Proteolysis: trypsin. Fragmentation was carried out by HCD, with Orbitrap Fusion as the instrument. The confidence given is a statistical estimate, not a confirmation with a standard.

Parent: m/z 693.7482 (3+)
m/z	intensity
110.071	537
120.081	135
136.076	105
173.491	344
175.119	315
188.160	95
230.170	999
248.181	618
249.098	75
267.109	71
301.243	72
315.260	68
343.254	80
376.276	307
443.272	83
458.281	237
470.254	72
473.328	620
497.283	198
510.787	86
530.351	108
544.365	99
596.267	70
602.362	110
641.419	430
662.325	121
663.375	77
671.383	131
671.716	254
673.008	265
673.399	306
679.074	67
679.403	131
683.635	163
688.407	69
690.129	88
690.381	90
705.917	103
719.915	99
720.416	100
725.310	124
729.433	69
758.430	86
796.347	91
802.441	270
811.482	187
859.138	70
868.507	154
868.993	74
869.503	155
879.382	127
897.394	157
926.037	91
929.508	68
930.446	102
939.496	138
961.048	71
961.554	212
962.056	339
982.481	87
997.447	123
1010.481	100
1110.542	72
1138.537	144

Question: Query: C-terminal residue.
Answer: K = lysine.

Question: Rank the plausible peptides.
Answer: [TMT6plex]-LDVTARPNQTLPAPK[TMT6plex] (confidence 99%)

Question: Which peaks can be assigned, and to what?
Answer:
376.276  y1
473.328  y2
544.365  y3
641.419  y4
811.482  y13++
868.993  y14++
343.254  b1
458.281  b2
729.433  b5
443.272  b6++
663.375  b10++
719.915  b11++
868.507  b6-NH3
315.260  a1
230.170  cleaved tag
720.416  b11++ M+1
869.503  b6-NH3 M+1